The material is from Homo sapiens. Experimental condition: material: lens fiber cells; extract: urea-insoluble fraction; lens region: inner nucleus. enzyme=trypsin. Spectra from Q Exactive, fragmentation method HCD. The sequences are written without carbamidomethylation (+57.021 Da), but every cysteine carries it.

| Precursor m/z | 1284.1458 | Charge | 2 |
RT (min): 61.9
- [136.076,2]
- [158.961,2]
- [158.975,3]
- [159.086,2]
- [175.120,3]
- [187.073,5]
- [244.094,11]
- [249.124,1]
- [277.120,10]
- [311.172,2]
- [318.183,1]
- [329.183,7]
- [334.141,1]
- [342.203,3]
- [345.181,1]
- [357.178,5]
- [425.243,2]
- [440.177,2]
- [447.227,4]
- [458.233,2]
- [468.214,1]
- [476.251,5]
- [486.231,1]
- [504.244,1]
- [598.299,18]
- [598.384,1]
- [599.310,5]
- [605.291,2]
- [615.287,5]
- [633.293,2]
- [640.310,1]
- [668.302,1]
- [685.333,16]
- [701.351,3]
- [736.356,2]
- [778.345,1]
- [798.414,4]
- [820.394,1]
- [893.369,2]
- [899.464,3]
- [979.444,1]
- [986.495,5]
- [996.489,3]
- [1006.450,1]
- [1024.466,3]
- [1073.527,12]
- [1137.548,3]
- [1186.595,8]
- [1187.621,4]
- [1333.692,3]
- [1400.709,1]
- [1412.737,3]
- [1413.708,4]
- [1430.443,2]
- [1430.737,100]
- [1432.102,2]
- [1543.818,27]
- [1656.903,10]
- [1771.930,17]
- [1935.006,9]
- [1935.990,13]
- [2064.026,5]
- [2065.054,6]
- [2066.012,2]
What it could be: {"GEGLFEYDLLPFLSSTISPYYR": "99%"}
Molecular formula: C122H175N25O36
Calculated mass: 2566.2632 Da
Precursor mass error: +5.4 ppm
Protein match: Alpha-crystallin A chain (CRYAA, P02489)
Residues: 28-49
Organism: Homo sapiens
Observed mass: 2566.277 Da
Peptide ends: one end was not made by the enzyme
Order taken from the database: G1-E2, F12-L13, P19-Y21
Annotation:
ion	m/z
imm Y	136.076
y1	175.120
b2	187.073
b3	244.094
internal FE-CO	249.124
internal FE	277.120
internal GLF	318.183
a4	329.183
internal DLL	342.203
b4	357.178
internal EGLF	447.227
a5	476.251
b5-H2O	486.231
b5	504.244
y4	598.299
a6	605.291
b6	633.293
y5-NH3	668.302
y5	685.333
b7-H2O	778.345
y6	798.414
b8-H2O	893.369
y7	899.464
y8	986.495
b9-H2O	1006.450
b9	1024.466
y9	1073.527
b10	1137.548
y11	1333.692
y12-H2O	1412.737
y12-NH3	1413.708
y12	1430.737
y13	1543.818
y14	1656.903
y15	1771.930
y16	1935.006
y17	2064.026